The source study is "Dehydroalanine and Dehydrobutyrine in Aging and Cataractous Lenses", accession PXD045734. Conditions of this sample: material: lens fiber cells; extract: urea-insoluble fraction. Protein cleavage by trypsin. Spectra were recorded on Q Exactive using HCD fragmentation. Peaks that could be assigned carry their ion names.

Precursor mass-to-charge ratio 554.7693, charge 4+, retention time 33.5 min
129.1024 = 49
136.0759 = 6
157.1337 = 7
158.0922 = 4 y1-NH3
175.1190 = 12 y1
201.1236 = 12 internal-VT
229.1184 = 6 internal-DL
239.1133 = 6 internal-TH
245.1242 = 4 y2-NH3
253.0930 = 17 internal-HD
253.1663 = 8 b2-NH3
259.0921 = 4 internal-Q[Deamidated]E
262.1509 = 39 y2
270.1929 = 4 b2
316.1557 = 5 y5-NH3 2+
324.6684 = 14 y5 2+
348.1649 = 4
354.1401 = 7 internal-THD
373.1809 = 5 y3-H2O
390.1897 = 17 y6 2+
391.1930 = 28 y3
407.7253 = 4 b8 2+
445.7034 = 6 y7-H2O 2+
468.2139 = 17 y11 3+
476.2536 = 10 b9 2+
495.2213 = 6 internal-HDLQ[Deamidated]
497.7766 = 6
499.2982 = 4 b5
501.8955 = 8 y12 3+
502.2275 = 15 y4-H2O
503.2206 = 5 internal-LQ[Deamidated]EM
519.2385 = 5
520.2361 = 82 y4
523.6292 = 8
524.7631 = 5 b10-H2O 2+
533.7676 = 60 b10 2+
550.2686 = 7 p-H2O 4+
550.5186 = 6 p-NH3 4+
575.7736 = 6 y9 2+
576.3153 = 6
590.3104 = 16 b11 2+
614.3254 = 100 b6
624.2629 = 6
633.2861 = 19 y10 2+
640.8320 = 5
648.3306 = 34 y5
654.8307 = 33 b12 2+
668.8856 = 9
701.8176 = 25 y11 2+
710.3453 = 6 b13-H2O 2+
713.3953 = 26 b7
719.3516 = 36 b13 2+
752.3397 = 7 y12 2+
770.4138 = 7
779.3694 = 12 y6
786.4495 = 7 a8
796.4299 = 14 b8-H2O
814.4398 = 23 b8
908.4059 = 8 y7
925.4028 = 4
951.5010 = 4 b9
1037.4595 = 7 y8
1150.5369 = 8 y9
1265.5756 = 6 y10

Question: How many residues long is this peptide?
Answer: The peptide has 19 residues.

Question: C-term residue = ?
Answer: It is arginine (R).

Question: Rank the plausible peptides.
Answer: LRGTADVTHDLQ[Deamidated]EMKEESR [99%]

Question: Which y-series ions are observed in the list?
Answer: y1, y2, y3, y4, y5, y6, y7, y8, y9, y10, y11 and y12.